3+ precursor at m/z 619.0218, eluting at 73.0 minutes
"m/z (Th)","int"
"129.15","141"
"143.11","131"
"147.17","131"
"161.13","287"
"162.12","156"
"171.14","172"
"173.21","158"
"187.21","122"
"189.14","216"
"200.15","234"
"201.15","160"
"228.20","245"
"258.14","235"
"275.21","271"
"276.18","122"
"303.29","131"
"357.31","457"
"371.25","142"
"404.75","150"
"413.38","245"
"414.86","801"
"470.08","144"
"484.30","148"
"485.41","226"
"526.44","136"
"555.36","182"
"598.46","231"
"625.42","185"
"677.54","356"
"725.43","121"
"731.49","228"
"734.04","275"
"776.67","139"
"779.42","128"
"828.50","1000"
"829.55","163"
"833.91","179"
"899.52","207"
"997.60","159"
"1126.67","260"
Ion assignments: 147.17 = y1 +K | 357.31 = y3 +PL | 485.41 = y4 +K | 598.46 = y5 +I | 997.60 = y9 | 1126.67 = y10 +E | 677.54 = y12(2+) +NI | 734.04 = y13(2+) +I | 833.91 = y15(2+) +SL | 189.14 = b2 +TS | 129.15 = y1-18 | 171.14 = b2-18 | 258.14 = b3-18 | 371.25 = b4-18 | 484.30 = b5-18 | 161.13 = a2
Peptide call: TSSLINIEDANVIKPLK
How sure: 99%
Alternatives: n/a
Mods: none
Elemental formula: C82H143N21O27
Intensity explained: 39%
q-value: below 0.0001
Order not fixed by the main ion series: T1-S2, S3-L4, N6-I7, D9-V12, P15-L16

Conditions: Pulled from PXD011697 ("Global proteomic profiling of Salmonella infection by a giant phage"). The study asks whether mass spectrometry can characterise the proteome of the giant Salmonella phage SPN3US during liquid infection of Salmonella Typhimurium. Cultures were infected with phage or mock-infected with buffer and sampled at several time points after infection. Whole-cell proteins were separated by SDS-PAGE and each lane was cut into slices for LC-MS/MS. The sample: organism: Salmonella enterica serovar Typhimurium; material: cells; medium: M9CA medium with glucose. Proteolysis was carried out with trypsin. The instrument was Orbitrap Fusion Lumos. Low-resolution MS/MS; allow 0.5 m/z on fragment masses.